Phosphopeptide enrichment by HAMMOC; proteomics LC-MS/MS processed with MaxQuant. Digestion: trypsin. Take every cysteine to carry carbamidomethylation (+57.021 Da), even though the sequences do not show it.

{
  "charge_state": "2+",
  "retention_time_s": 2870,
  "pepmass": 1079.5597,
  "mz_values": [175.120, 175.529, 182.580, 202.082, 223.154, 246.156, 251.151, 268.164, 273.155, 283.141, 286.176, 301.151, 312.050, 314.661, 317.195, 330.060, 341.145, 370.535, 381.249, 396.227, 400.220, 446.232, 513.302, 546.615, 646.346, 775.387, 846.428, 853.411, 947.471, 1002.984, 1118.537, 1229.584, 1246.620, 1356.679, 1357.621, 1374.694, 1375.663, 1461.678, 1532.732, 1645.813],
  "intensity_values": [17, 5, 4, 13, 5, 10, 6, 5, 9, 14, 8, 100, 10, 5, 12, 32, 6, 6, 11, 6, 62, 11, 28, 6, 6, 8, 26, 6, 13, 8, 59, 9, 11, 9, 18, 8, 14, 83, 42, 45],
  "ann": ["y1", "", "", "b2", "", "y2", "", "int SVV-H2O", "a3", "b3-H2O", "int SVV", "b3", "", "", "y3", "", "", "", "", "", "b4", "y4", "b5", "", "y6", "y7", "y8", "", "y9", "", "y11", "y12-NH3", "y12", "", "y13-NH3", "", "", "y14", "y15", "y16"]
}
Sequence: NSVVILASQQGNTAETVEAAR (0.99)
Error: +1.1 ppm
Intensity explained: 81%
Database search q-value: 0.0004
Measured neutral mass: 2157.105 Da
Order taken from the database: N1-S2, S8-Q9, G11-N12, T16-V17